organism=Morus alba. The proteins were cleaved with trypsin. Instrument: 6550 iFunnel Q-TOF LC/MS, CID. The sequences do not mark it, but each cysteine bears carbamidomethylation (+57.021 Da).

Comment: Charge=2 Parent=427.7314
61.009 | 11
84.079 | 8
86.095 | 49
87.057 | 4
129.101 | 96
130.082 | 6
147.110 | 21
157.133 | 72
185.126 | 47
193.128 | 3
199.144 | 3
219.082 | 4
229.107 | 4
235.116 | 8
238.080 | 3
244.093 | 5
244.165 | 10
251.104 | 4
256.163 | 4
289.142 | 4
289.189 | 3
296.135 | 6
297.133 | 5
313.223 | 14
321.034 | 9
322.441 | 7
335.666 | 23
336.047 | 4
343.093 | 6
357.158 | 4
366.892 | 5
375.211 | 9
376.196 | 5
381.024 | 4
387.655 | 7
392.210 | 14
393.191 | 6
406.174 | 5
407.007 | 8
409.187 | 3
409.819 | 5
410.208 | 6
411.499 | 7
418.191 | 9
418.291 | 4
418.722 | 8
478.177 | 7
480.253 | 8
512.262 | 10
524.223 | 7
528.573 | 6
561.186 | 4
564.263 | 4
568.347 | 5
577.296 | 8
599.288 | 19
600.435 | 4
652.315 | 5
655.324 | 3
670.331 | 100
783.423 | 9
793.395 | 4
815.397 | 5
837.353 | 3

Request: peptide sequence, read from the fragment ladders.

Neutral mass 853.448 Da (precursor m/z 427.7314, 2+).

We read the y series from the C-terminus, starting from water plus a proton (19.018):
y1 147.110: +128.092 = K
y3 375.211: +228.101 = possibly D + L/I, or E + V, or M + P, or N + N (order not shown)
y4 512.262: +137.051 = H
y5 599.288: +87.026 = S
y6 670.331: +71.043 = A
y7 783.423: +113.092 = L/I
Subtracting the last y ion from MH+: 71.03 = A

b ions, from the N-terminus, starting at a proton (1.007):
b2 185.126: +184.119 = possibly A + L/I (order not shown)
b3 256.163: +71.037 = A
b5 480.253: +224.090 = possibly H + S (order not shown)
b6 577.296: +97.043 = P
The gap from the last b ion to the whole peptide (MH+, less water) is 259.15, which corresponds to possibly K + M (order not shown)

Across the two ladders, b 577.296 to the complement of y 147.110: 131.06 = M

The peptide assignment is ALASHPMK, for which the calculated mass is 853.448 Da. Telling L from I takes more than these masses.

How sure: secure
Peak annotations: y1 (147.11) | y3 (375.21) | y4 (512.26) | y5 (599.29) | y6 (670.33) | y6++ (335.67) | y7 (783.42) | y7++ (392.21) | b2 (185.13) | b3 (256.16) | b5 (480.25) | b6 (577.30) | y1-H2O (129.10) | y6-H2O (652.32) | a2 (157.13) | precursor-H2O++ (418.72) | HP internal (235.12) | ASH internal (296.14) | immonium L/I (86.10)